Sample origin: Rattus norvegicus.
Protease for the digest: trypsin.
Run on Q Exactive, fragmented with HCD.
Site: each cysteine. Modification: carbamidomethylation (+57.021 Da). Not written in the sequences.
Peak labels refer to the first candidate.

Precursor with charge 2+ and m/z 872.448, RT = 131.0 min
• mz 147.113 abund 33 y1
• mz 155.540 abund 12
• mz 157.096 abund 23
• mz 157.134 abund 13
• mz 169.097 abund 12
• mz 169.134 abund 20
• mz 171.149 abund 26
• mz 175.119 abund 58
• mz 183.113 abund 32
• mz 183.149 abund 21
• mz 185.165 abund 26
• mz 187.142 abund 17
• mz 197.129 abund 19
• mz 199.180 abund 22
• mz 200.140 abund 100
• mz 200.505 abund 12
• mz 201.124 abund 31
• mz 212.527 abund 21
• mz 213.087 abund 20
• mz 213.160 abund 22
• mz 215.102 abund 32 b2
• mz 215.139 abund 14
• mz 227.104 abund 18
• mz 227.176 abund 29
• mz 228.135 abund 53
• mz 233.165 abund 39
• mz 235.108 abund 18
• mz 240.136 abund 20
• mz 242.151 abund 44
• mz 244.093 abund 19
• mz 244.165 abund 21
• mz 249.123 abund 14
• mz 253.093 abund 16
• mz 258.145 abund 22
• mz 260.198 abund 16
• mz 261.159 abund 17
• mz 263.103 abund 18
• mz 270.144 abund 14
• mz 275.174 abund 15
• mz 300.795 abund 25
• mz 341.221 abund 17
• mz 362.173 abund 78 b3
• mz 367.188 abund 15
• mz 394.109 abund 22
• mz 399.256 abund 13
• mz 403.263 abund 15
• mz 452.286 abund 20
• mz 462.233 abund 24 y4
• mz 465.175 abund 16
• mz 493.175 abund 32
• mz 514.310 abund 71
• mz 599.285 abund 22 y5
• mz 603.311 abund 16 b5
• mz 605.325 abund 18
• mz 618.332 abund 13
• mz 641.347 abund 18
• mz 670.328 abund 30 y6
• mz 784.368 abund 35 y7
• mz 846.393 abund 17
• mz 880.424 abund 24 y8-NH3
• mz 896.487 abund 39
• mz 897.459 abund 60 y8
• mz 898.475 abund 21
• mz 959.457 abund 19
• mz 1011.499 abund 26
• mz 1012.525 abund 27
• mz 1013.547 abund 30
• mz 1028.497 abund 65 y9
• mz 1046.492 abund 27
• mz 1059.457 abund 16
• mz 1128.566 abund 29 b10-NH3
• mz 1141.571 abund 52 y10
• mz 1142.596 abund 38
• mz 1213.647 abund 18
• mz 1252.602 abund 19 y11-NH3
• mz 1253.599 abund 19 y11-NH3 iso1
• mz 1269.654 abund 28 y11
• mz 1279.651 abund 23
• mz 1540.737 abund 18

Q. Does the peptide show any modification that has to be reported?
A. No reportable modification.

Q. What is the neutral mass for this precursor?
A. The m/z less the proton mass (1.00728), all multiplied by 2, is 1742.881 Da.

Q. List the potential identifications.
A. VDFLQLMLNAHNNSK - 99%

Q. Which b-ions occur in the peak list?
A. b2, b3 and b5.

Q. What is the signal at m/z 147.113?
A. m/z 147.113 corresponds to y1, i.e. the last residue (K), charge 1+.

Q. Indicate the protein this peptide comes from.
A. Cytochrome P450 3A2 (Cyp3a2, P05183), residues 269 to 283.

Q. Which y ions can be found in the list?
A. y1, y4, y5, y6, y7, y8, y9, y10 and y11.